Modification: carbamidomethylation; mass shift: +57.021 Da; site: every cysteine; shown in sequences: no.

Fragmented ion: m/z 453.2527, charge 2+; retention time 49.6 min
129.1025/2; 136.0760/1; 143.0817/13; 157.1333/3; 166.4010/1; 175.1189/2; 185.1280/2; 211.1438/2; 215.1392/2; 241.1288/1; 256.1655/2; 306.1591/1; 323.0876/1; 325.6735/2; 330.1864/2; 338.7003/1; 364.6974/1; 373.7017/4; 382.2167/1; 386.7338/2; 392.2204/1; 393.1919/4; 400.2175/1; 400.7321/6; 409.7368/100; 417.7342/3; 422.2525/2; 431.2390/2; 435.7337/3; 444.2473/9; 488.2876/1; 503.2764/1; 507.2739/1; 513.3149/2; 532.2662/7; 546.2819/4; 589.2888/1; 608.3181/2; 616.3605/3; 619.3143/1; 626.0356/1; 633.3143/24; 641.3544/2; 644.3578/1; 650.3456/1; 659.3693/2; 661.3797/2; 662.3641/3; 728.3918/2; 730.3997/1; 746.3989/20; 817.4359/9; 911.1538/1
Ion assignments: 393.1919 y3, 650.3456 y5, 325.6735 y5^2+, 382.2167 y6^2+, 417.7342 y7^2+, 143.0817 b2, 256.1655 b3, 513.3149 b5, 644.3578 b6, 400.7321 b7^2+, 532.2662 y4-NH3, 633.3143 y5-NH3, 746.3989 y6-NH3, 373.7017 y6-NH3^2+, 817.4359 y7-NH3, 392.2204 b7-NH3^2+, 616.3605 a6, 444.2473 precursor-H2O^2+
Call: AALTRMRS
Confidence: 99%
Molecular formula: C36H68N14O11S; Bonds covered: 6 of 7; Taxon: Trichoplusia ni; Specificity: one end was not made by the enzyme; Stretches of unproven order: T4-R5

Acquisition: The sample material stems from Trichoplusia ni. The proteins underwent Asp-N digestion. Mass spectrometer Orbitrap Exploris 480, fragmentation HCD.